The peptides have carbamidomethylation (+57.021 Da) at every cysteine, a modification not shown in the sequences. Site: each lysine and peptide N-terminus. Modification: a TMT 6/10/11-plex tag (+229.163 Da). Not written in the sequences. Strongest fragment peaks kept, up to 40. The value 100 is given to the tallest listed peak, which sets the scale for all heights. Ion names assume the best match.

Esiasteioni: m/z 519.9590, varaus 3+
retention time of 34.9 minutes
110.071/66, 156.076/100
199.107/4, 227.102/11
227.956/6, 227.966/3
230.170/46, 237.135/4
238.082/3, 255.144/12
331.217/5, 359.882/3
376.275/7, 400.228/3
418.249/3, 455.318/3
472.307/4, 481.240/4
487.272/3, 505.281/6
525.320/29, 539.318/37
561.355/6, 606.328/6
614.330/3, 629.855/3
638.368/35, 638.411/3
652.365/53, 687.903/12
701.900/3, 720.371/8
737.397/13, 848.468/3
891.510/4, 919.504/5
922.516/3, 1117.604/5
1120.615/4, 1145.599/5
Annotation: 156.076 (y1), 110.071 (imm(H)), 652.365 (b8(2+)), 230.170 (intact tag), 539.318 (b6(2+)), 255.144 (y2), 227.102 (internal PE), 720.371 (b5), 505.281 (b3), 606.328 (b4), 331.217 (b1), 199.107 (internal PE-CO), 237.135 (y2-H2O), 481.240 (y4), 472.307 (internal NK), 701.900 (b9(2+)), 418.249 (b2), 487.272 (b3-H2O), 614.330 (y9(2+)), 455.318 (internal KP)
Candidate: TSSTNKPEVH
Confidence in the match: confident, 99%
Chemical formula: C61[13C]8H114N16[15N]2O22 | Theoretical neutral mass: 1556.8564 Da | Mass error: -0.8 ppm | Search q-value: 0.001 | Source protein: RE49895p (TwdlD, Q9VBD2) | Order not fixed by the main ion series: P7-E8

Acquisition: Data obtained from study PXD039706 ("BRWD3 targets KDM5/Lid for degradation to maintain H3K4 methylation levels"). The origin of the sample is Drosophila melanogaster. Protein cleavage by trypsin. Run on Orbitrap Fusion, fragmented with HCD.